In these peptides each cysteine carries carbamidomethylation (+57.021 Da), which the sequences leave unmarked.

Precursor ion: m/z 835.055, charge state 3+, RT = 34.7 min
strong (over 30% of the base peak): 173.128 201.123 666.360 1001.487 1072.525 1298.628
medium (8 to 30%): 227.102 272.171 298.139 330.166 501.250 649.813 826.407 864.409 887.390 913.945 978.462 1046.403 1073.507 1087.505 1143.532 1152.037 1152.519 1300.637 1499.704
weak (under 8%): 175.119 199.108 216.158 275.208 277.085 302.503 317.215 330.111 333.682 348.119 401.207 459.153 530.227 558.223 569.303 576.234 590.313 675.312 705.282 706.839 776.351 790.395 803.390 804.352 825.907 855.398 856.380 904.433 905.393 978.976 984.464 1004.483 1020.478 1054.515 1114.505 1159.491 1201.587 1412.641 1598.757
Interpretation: TVEAM[+15.9949]EVEVSNPEAPNGEEAEKK, 99%
Modified residues: oxidation on M5 | Formula: C103H167N27O43S | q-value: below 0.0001 | From protein: PCI domain-containing protein (100114055, A0A7M7G7B9) | Position in protein: 7-29 | Organism: Nasonia vitripennis | Neutral mass: 2502.143 Da | Order not shown by the fragments: T1-V2, G17-E21
Labelled peaks: 173.128 -> a2+; 1001.487 -> y9+; 1298.628 -> y12+; 201.123 -> b2+; 1072.525 -> y10+; 649.813 -> y12++; 1152.037 -> y21++; 1499.704 -> y14+; 864.409 -> y16++; 501.250 -> y9++; 227.102 -> int(PE); 913.945 -> y17++; 887.390 -> b8-H2O+; 298.139 -> int(PEA); 1087.505 -> y20++; 330.166 -> b3+; 978.462 -> y18++; 855.398 -> y16-H2O++; 275.208 -> y2+; 905.393 -> b8+; 706.839 -> y13++; 277.085 -> int(M[+15.9949]E); 984.464 -> y9-NH3+; 1598.757 -> y15+; 530.227 -> b5-H2O+; 1054.515 -> y10-H2O+; 1201.587 -> y11+; 401.207 -> b4+; 1412.641 -> y13+; 790.395 -> y7+; 904.433 -> y8+; 776.351 -> b7+; 199.108 -> int(PE-CO)

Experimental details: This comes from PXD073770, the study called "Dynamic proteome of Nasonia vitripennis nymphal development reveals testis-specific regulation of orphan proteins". Sample source (organism): Nasonia vitripennis. Protease for the digest: trypsin. Acquired on Q Exactive HF.